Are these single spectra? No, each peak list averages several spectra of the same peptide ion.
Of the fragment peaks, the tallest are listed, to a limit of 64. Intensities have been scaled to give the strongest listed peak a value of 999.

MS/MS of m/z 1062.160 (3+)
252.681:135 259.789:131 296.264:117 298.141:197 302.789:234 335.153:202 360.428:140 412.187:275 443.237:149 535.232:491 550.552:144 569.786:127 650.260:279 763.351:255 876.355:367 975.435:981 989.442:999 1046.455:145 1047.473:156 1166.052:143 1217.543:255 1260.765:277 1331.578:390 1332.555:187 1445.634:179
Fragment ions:
m/z 298.141: int(PAE)
m/z 335.153: y2
m/z 412.187: int(PAEN)
m/z 535.232: y4
m/z 650.260: y5
m/z 763.351: y6
m/z 876.355: b7
m/z 975.435: y8
m/z 989.442: b8
m/z 1046.455: y9
m/z 1047.473: y9 13C
m/z 1217.543: y11
m/z 1331.578: y12
Candidate peptides:
  N[+0.9840]FFDHVDIPAENINLLNGNAPDIDAEC[+57.0215]R	good, 90%
Mods: deamidation on N1 and carbamidomethylation on C27 | Bond coverage: 10 of 27 | Protein: Glucosamine-6-phosphate deaminase (nagB, P0A759) | Protein positions: 92-119 | Order taken from the database: N1-D7, P9-L16, G18-N19, P21-D22, A25-E26, C27-R28

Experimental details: Sample source (organism): Escherichia coli. The fragments were produced by HCD.